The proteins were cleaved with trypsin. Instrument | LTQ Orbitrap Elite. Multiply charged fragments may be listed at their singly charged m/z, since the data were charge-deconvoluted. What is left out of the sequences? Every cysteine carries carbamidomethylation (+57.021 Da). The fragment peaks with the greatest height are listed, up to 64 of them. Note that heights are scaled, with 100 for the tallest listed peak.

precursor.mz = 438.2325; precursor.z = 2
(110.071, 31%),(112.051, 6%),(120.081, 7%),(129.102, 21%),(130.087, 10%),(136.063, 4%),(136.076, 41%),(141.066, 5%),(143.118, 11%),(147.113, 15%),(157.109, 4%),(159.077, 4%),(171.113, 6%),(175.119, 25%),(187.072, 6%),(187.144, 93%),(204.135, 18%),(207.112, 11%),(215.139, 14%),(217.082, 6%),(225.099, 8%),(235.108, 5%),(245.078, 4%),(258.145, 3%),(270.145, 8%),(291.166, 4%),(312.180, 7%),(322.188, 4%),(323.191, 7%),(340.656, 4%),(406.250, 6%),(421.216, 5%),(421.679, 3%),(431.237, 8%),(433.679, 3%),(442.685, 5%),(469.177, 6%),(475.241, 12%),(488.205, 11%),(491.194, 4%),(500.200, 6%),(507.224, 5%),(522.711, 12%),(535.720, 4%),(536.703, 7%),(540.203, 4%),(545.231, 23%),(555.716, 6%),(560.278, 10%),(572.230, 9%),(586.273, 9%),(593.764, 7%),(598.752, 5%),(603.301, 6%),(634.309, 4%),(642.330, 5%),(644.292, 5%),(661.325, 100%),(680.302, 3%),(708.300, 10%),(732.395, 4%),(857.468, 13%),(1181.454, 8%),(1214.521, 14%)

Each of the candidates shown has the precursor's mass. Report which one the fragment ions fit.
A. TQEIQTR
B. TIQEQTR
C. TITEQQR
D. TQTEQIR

The answer is C.

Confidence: probable
Peaks accounted for:
661.325	y5
187.144	a2
175.119	y1
215.139	b2
560.278	y4
431.237	y3
157.109	y1-H2O